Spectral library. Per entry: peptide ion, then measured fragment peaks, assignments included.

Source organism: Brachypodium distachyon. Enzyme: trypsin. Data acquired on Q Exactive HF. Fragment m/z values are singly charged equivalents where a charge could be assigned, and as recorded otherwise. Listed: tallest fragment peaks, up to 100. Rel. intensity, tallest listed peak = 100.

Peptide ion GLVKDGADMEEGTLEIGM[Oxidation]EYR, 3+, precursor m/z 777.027
110.072 9
120.081 14
129.102 42
130.087 6
134.994 4
136.076 9 imm Y
143.118 12 a2
147.113 15
166.763 5
171.112 11 b2
175.120 26 y1
187.144 5
199.181 19
200.138 5
214.801 68
214.827 5
215.139 15
227.175 12
228.172 4
242.116 4
243.134 11
244.172 4
259.095 7
264.571 4
270.108 5
294.182 9
338.182 22 y2
341.219 35
411.608 4
467.222 5 y3
478.266 58
538.308 4
563.365 8
591.353 11
607.283 40 y5-CH4SO
622.315 4
663.851 10
671.280 80 y5
685.823 8
720.366 19 y6-CH4SO
721.381 5
728.431 7
756.384 22 b8
767.929 6
784.362 48 y6
825.440 12
849.412 28 b17-H2O++
850.399 13
887.425 9 b9
913.404 59 y7
962.506 57
1016.475 9 b10
1026.485 21 y8
1075.592 23
1099.554 19
1120.537 7
1184.556 11 y10
1286.596 7
1292.619 5
1552.841 100
Assignment confidence: 99%

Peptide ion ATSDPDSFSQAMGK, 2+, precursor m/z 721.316
110.060 4
110.072 6
113.072 2
116.071 2
120.081 4 imm F
127.087 6
129.067 2
129.102 32 y1-H2O
130.087 4 y1-NH3
136.076 10
141.102 3
145.097 28 a2
147.113 11 y1
155.082 12 b2-H2O
157.060 2
158.093 2
159.077 3
169.097 2
171.077 3
171.149 5
173.092 40 b2
175.072 3 SD-CO internal
175.119 28
181.061 4
181.109 2
185.092 4 DP-CO internal
186.088 2
186.124 4 y2-H2O
187.072 5
187.109 3 y2-NH3
195.088 4
199.072 4
199.108 2
199.145 3
201.088 3
201.123 2
203.066 3 SD internal
204.134 16 y2
209.103 5
213.087 15 DP internal
214.118 2
216.098 13 SQ internal
224.104 3
226.117 2
227.103 5
228.134 3
229.082 2
240.099 1
242.114 10 b3-H2O
244.131 2
244.164 3
272.123 3
282.109 2 SDP-H2O internal
284.124 6
286.104 5 TSD-H2O internal
287.136 4 SQA internal
300.119 19 SDP internal
304.114 4 TSD internal
310.176 6
326.173 3
335.176 10 y3
339.130 4
357.142 13 b4-H2O
375.154 8 b4
401.181 2
406.212 11 y4
413.204 6
419.193 5
429.172 2
447.187 7 PDSF internal
508.288 55
518.254 2
535.256 2
584.217 8
589.246 2
607.270 2
613.337 11
621.303 16 y6
623.312 3
662.273 2
694.335 3
702.356 4
703.348 6
704.335 5
733.311 2
768.372 10 y7
823.382 5
855.400 18 y8
864.350 2
880.420 2
883.455 2
970.426 11 y9
1045.532 2
1049.462 2
1049.473 5 y10-H2O
1067.484 100 y10
1095.522 2
1182.506 3 y11
1183.532 2
1269.539 7 y12
Assignment confidence: 99%

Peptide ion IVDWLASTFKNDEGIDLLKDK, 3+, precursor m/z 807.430
110.072 9
120.081 11 imm F
129.102 36 y1-H2O
130.065 2
130.087 3 y1-NH3
136.076 9
147.113 7 y1
157.134 5 LA-CO internal
159.092 17 imm W
169.133 3
173.129 2
175.119 4
185.130 7 LA internal
185.165 100 a2
199.181 4 LL-CO internal
201.124 3 ID-CO internal
203.117 5
213.160 41 b2
226.119 3
227.103 3
227.176 2 LL internal
229.119 3 ID internal
242.114 3
242.186 4 LK internal
244.131 2 y2-H2O
244.166 8
251.122 3
262.140 12 y2
272.177 5 WL-CO internal
274.119 14 DW-CO internal
276.171 3 FK internal
286.140 4 GID internal
300.171 5 WL internal
302.114 24 DW internal
312.155 3
328.187 34 b3
367.236 3
372.223 4 y3-H2O
390.235 18 y3
399.222 3 GIDL internal
401.183 11 VDW internal
415.198 18 DWL internal
486.265 15
503.318 10 y4
514.265 17 b4
531.327 2
546.264 4
585.312 4
616.404 16 y5
623.319 6
627.349 3 b5
694.372 2 y12++
704.354 3
731.431 12 y6
764.369 3
787.927 5
788.907 2
789.429 2
803.391 4
850.461 9
851.462 15
853.437 4 y15-NH3++
880.446 3
888.441 8
888.957 5 y16-NH3++
898.961 2
899.879 4
901.543 6 y8
902.530 5
950.464 4
954.010 19 y17++
1030.576 13 y9
1032.003 3
1048.531 3
1063.520 3
1145.593 8
1154.104 6 y20++
1178.542 8
1259.643 9 y11
1261.631 3
1291.593 2
1387.742 5 y12
1534.792 2
1534.805 6 y13
1574.859 5
1575.824 3
1592.718 4
1612.863 20
1615.842 27
1635.823 3
1635.844 5 y14
1722.890 29 y15
1793.927 54 y16
1888.999 4 y17-H2O
1946.975 3
2093.089 25 y18
2190.087 12
2208.118 82 y19
2308.179 14
2425.231 3
Assignment confidence: 99%